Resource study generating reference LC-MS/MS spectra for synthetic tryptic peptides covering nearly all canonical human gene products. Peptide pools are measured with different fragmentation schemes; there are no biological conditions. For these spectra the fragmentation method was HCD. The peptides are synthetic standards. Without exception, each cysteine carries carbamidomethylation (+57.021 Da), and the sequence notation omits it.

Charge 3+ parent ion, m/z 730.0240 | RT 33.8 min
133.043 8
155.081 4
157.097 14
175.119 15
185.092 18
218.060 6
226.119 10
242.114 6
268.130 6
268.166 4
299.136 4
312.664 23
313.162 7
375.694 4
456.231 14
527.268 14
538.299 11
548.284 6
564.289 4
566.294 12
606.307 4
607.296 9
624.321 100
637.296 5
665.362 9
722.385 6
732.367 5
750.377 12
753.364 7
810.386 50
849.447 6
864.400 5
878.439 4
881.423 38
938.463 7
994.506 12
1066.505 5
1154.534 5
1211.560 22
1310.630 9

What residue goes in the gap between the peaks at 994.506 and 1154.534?
The step is 160.028; cysteine (C) with carbamidomethylation has residue mass 160.031 and matches it.

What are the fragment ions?
175.119 is y1 | 456.231 is y4 | 527.268 is y5 | 624.321 is y6 | 312.664 is y6^2 | 753.364 is y7 | 810.386 is y8 | 881.423 is y9 | 994.506 is y10 | 1154.534 is y11 | 1211.560 is y12 | 1310.630 is y13 | 938.463 is y20^2 | 226.119 is b3 | 878.439 is b11 | 606.307 is y6-H2O | 607.296 is y6-NH3 | 864.400 is y9-NH3 | 155.081 is internal PG | 157.097 is internal VG | 185.092 is internal PS | 218.060 is internal GC | 242.114 is internal SPG | 268.166 is internal PGL | 299.136 is internal PGSG | 133.043 is imm C(cam)

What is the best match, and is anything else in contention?
GAPSPGSGPGLVGCLAGEPAGSHR (high, 99%)

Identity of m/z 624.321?
m/z 624.321 is y6: the last 6 residues (PAGSHR), charge 1+.

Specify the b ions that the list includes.
b3 and b11.